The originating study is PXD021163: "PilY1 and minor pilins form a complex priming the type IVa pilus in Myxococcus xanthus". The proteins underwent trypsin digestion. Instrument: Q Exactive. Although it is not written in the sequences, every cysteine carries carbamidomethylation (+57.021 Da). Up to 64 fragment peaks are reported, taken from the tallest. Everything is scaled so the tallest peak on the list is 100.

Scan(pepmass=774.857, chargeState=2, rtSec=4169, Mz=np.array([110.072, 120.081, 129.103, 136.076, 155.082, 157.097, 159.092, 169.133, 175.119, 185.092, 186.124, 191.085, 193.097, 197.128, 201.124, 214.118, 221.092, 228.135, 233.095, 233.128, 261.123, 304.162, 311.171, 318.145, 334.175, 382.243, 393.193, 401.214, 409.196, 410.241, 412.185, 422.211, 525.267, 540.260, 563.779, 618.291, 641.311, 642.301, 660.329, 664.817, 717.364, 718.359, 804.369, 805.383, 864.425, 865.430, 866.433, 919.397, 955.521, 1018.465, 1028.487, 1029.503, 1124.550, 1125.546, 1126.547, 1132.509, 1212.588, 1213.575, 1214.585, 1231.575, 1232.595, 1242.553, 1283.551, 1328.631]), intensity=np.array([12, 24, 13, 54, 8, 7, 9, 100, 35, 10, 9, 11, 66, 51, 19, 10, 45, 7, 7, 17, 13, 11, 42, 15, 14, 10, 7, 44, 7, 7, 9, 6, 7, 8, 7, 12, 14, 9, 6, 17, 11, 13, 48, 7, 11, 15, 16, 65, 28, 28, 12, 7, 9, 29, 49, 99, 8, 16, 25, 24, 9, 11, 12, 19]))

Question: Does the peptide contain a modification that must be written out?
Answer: None to report.

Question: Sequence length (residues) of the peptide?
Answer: Length: 13 residues.

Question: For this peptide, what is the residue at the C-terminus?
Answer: The residue is arginine (R).

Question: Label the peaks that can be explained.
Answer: 175.119 = y_1 +R, 393.193 = y_3 +SM, 540.260 = y_4 +F, 641.311 = y_5 +T, 804.369 = y_6 +Y, 919.397 = y_7 +D, 1018.465 = y_8 +V, 1132.509 = y_9 +N, 1231.575 = y_10 +V, 1328.631 = y_11 +P, 664.817 = y_11++, 221.092 = b_2 +GY, 318.145 = b_3 +P, 1213.575 = y_10-H2O, 193.097 = a_2, 169.133 = int(PV-CO), 186.124 = int(VN-CO), 197.128 = int(PV), 214.118 = int(VN), 233.128 = int(YP-CO), 261.123 = int(YP), 311.171 = int(PVN), 410.241 = int(PVNV), 412.185 = int(YTF), 525.267 = int(PVNVD), 120.081 = imm F, 136.076 = imm Y

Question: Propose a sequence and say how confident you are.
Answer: GYPVNVDYTFSMR (90%)

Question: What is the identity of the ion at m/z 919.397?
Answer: m/z 919.397 is y_7: the last 7 residues (DYTFSMR), charge 1+.

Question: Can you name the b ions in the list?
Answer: b2 and b3.

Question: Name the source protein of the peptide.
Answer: non-specific serine/threonine protein kinase (MXAN_2680, Q1D8X6), residues 667 to 679.